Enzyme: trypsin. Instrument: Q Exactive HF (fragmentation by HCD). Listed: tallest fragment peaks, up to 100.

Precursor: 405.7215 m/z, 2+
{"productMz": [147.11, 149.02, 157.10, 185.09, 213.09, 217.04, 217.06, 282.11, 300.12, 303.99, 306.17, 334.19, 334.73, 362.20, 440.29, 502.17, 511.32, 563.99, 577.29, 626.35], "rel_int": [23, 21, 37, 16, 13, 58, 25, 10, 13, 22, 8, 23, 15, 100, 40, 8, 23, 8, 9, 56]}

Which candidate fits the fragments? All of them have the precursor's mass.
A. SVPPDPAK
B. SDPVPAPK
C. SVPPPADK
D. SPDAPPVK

D, which is SPDAPPVK. Matches (b and y ions) = 2 for A, 4 for B, 2 for C and 7 for D.

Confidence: firm, 99%
Peak labels: 147.11 -> y_1 | 157.10 -> a_2 | 185.09 -> b_2 | 213.09 -> PD internal | 282.11 -> b_3-H2O | 300.12 -> b_3 | 362.20 -> y_7 2+ | 440.29 -> y_4 | 511.32 -> y_5 | 626.35 -> y_6